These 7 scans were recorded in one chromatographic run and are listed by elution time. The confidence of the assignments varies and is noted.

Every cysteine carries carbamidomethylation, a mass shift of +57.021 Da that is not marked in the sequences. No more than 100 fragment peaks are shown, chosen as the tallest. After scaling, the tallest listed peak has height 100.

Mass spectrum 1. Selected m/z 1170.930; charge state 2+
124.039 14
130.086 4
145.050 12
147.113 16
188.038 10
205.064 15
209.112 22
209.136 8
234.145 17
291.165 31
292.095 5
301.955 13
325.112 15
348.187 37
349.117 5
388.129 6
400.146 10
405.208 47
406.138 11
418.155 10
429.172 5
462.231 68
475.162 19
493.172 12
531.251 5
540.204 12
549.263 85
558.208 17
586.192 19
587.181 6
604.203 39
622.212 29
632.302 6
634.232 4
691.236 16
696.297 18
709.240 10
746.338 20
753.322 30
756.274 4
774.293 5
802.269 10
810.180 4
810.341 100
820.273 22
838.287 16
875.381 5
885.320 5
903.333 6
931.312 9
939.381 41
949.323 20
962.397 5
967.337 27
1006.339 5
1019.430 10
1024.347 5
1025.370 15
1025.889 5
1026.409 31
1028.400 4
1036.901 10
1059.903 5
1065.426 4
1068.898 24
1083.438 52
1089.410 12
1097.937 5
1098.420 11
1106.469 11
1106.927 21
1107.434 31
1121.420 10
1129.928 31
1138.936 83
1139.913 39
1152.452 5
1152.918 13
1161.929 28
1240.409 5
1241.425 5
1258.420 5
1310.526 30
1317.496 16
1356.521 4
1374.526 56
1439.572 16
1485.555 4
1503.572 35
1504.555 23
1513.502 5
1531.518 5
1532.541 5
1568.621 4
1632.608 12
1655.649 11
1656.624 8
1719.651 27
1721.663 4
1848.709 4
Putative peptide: GM[Oxidation]SGGSESEEGM[Dioxidation]SGSEGGMSGGGGSK
Certainty: tentative
Other possibilities: GM[Oxidation]SGGSESEEGMSGSEGGM[Dioxidation]SGGGGSK - doubtful
Measured neutral mass: 2339.845 Da
Matched peaks, assuming the first: 147.113 (y1 +K); 234.145 (y2 +S); 291.165 (y3 +G); 348.187 (y4 +G); 405.208 (y5 +G); 462.231 (y6 +G); 549.263 (y7 +S); 1317.496 (y15); 1374.526 (y16 +G); 1503.572 (y17 +E); 1632.608 (y18 +E); 1719.651 (y19 +S); 1025.370 (y23(2+)); 1068.898 (y24(2+) +S); 205.064 (b2 +GM[Oxidation]); 292.095 (b3 +S); 349.117 (b4 +G); 406.138 (b5 +G); 493.172 (b6 +S); 622.212 (b7 +E); 709.240 (b8 +S); 838.287 (b9 +E); 967.337 (b10 +E); 1024.347 (b11 +G); 130.086 (y1-17); 531.251 (y7-18); 1356.521 (y16-18); 1485.555 (y17-18); 1059.903 (y24-18(2+)); 388.129 (b5-18); 429.172 (b6-64); 475.162 (b6-18); 604.203 (b7-18); 691.236 (b8-18); 774.293 (b9-64); 820.273 (b9-18); 903.333 (b10-64); 949.323 (b10-18); 1006.339 (b11-18); 1161.929 (precursor-18(2+))

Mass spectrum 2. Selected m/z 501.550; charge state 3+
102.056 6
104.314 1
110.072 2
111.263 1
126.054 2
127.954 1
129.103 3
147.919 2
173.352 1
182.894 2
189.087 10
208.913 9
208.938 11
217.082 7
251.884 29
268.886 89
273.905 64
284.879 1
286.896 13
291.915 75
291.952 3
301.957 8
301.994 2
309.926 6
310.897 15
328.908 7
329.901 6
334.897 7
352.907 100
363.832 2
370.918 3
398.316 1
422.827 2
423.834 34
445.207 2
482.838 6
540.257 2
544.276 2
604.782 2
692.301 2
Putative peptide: not identified
Measured neutral mass: 1501.628 Da

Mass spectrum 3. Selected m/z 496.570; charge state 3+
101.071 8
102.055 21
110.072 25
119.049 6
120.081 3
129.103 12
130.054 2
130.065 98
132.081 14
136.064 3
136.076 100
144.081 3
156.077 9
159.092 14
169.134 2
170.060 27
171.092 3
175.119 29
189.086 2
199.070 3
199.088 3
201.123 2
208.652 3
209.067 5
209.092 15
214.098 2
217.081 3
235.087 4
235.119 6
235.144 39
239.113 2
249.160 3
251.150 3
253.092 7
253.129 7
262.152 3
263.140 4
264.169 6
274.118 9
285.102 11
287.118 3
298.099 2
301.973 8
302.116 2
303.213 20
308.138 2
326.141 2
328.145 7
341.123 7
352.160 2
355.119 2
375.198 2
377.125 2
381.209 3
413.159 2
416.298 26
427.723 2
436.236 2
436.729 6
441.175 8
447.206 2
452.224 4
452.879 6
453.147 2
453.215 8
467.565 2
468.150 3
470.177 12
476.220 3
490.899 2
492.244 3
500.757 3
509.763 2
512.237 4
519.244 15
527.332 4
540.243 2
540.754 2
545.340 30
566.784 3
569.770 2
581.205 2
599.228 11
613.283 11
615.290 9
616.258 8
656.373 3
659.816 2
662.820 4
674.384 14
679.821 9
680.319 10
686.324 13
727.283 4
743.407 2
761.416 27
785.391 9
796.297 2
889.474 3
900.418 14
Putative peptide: none found
Measured neutral mass: 1486.688 Da

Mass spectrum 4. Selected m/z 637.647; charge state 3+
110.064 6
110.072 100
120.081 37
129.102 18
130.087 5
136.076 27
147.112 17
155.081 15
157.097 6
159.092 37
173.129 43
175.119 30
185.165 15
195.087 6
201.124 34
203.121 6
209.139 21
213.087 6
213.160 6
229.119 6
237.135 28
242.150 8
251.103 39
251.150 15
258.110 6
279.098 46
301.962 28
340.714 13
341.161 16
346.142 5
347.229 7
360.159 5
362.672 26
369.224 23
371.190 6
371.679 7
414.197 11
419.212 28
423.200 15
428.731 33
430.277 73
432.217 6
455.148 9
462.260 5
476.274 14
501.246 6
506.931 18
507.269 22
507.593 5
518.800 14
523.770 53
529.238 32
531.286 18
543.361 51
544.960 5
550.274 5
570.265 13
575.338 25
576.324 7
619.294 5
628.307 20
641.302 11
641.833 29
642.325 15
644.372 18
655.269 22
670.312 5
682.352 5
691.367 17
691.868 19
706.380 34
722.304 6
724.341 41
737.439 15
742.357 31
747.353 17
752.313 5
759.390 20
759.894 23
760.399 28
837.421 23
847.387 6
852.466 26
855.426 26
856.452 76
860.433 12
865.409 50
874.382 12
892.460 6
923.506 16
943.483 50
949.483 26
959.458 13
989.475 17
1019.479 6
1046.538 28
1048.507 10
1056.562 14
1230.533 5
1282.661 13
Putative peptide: SIDDHSPLPGWMVESLK
Certainty: confident
Share of listed intensity explained: 28%; Measured neutral mass: 1909.919 Da
Matched peaks: 147.112 (y1 +K); 347.229 (y3 +SL); 476.274 (y4 +E); 575.338 (y5 +V); 706.380 (y6 +M); 892.460 (y7 +W); 949.483 (y8 +G); 1046.538 (y9 +P); 523.770 (y9(2+)); 201.124 (b2 +SI); 655.269 (b6); 752.313 (b7 +P); 865.409 (b8 +L); 1019.479 (b10 +PG); 129.102 (y1-18); 130.087 (y1-17); 847.387 (b8-18); 173.129 (a2); 341.161 (int. PGW); 360.159 (int. MVE); 110.072 (immonium H); 159.092 (immonium W)

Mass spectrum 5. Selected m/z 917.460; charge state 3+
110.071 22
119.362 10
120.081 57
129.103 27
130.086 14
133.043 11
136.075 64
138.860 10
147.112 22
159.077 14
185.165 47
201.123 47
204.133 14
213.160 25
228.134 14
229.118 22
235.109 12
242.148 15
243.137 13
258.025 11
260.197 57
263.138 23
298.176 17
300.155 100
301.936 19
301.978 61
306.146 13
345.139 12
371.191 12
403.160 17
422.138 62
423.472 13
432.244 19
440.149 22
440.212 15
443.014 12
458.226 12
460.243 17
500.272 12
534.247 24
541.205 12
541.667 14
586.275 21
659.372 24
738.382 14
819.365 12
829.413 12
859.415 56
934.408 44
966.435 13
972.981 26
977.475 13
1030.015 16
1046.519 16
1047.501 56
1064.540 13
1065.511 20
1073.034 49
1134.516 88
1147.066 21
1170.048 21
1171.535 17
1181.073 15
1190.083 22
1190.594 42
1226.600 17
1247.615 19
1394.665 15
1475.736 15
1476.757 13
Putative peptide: ADIASFSLLDSGDGNGDKDVIGVAGDLK as its M+1 isotope
Certainty: fairly confident
Other possibilities: ADIASFSLLDSGDGN[Deamidated]GDKDVIGVAGDLK - doubtful
Share of listed intensity explained: 34%; Measured neutral mass: 2749.358 Da (M+1 peak)
Matched peaks, assuming the first: 147.112 (y1 +K); 260.197 (y2 +L); 432.244 (y4 +GD); 659.372 (y7 +GVA); 972.981 (y20(2+)); 1073.034 (y22(2+) +SL); 1190.083 (y24(2+) +SF); 300.155 (b3 +ADI); 371.191 (b4 +A); 458.226 (b5 +S); 129.103 (y1-18); 130.086 (y1-17); 243.137 (y5-18(2+)); 1181.073 (y24-18(2+)); 440.212 (b5-18); 1065.511 (b22-18(2+)); 159.077 (a2); 228.134 (int. GVA); 306.146 (int. ASF); 120.081 (immonium F); 1190.594 (y24(2+)+i)

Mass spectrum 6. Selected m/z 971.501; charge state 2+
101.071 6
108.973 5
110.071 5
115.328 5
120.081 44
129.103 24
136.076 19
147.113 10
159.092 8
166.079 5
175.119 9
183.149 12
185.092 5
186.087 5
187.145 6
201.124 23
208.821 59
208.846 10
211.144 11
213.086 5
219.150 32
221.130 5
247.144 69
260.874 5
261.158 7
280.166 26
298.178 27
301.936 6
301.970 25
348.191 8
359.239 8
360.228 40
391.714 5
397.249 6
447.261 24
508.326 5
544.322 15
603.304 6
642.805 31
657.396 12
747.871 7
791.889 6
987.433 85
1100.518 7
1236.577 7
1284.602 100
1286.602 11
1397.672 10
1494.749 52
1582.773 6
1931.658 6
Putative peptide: VFLSPLPSLPGDDEDIAR as its M+1 isotope
Certainty: confident
Share of listed intensity explained: 72%; Measured neutral mass: 1940.987 Da (M+1 peak)
Matched peaks: 175.119 (y1 +R); 359.239 (y3 +IA); 603.304 (y5 +ED); 987.433 (y9); 1100.518 (y10 +L); 1284.602 (y12 +PS); 642.805 (y12(2+)); 1397.672 (y13 +L); 1494.749 (y14 +P); 747.871 (y14(2+)); 247.144 (b2 +VF); 360.228 (b3 +L); 447.261 (b4 +S); 544.322 (b5 +P); 657.396 (b6 +L); 1582.773 (b15); 219.150 (a2); 183.149 (int. PL-28); 185.092 (int. SP); 201.124 (int. LS); 211.144 (int. PL); 261.158 (int. FL); 280.166 (int. LSP-18); 298.178 (int. LSP); 348.191 (int. FLS); 120.081 (immonium F)

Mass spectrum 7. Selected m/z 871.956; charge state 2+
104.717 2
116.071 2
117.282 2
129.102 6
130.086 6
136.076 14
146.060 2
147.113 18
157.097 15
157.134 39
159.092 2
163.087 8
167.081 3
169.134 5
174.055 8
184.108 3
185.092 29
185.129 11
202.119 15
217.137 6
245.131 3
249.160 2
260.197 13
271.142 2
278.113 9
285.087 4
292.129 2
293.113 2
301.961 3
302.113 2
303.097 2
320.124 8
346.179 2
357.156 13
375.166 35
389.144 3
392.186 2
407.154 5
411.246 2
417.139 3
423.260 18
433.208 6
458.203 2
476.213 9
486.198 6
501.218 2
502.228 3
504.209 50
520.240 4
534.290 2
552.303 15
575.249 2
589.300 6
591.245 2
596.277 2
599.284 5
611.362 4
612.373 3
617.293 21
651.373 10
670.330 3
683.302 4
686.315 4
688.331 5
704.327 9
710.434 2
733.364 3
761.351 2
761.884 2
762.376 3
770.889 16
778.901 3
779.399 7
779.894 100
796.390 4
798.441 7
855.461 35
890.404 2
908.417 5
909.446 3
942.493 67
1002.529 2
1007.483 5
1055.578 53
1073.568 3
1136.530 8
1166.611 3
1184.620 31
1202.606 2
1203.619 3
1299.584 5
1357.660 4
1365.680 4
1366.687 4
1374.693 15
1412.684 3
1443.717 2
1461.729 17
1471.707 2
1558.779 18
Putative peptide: AIPSW[Trp->Kynurenin]ELSGFVEYIK
Certainty: fairly confident
Share of listed intensity explained: 78%; Measured neutral mass: 1741.897 Da
Matched peaks: 147.113 (y1 +K); 260.197 (y2 +I); 423.260 (y3 +Y); 552.303 (y4 +E); 651.373 (y5 +V); 798.441 (y6 +F); 855.461 (y7 +G); 942.493 (y8 +S); 1055.578 (y9 +L); 1184.620 (y10 +E); 1374.693 (y11 +W[Trp->Kynurenin]); 1461.729 (y12 +S); 1558.779 (y13 +P); 779.894 (y13(2+)); 185.129 (b2 +AI); 688.331 (b6); 129.102 (y1-18); 130.086 (y1-17); 534.290 (y4-18); 1166.611 (y10-18); 1357.660 (y11-17); 1443.717 (y12-18); 770.889 (y13-18(2+)); 157.134 (a2); 157.097 (int. PS-28); 167.081 (int. PS-18); 185.092 (int. PS); 278.113 (int. SW[Trp->Kynurenin]); 292.129 (int. SGF); 293.113 (int. EY); 302.113 (int. W[Trp->Kynurenin]E-18); 320.124 (int. W[Trp->Kynurenin]E); 357.156 (int. PSW[Trp->Kynurenin]-18); 375.166 (int. PSW[Trp->Kynurenin]); 389.144 (int. SW[Trp->Kynurenin]E-18); 407.154 (int. SW[Trp->Kynurenin]E); 433.208 (int. W[Trp->Kynurenin]EL); 504.209 (int. PSW[Trp->Kynurenin]E); 520.240 (int. SW[Trp->Kynurenin]EL); 617.293 (int. PSW[Trp->Kynurenin]EL); 704.327 (int. PSW[Trp->Kynurenin]ELS); 136.076 (immonium Y); 159.092 (immonium W)

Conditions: Species: Arabidopsis thaliana. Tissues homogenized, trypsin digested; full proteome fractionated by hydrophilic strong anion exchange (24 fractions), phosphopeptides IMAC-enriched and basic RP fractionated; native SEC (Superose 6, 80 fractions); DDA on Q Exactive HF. Digestion of the proteins employed trypsin. Setup: Q Exactive HF, HCD.